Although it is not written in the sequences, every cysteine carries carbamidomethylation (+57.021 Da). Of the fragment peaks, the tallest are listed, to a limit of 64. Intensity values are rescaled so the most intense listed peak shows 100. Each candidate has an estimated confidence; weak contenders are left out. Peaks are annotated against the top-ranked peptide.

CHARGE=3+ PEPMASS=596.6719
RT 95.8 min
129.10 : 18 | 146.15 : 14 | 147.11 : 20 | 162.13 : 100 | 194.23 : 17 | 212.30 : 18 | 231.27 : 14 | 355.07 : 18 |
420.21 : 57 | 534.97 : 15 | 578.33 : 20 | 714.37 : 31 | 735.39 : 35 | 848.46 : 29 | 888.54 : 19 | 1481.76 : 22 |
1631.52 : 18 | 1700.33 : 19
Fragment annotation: 147.11 [y1 +K], 420.21 [y4 +SGE], 735.39 [y7 +TTI], 848.46 [y8 +L], 714.37 [b7], 129.10 [y1-18]
Suggested sequence: TGEILAEIILTTISGEK (very likely, 90%)
Modified residues: none | Chemical formula: C79H138N18O28 | Monoisotopic mass: 1786.9928 Da | Explained intensity: 39% | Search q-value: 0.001 | Neutral mass: 1786.994 Da | Order not shown by the fragments: T1-E7, T11-I13, S14-E16

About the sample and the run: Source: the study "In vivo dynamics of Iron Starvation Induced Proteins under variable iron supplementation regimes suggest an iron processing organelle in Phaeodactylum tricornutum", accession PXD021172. In terms of species, the sample is from Phaeodactylum tricornutum. Conditions of this sample: material: cells. Peptides were generated by digestion with trypsin. Data were collected on Q Exactive Plus.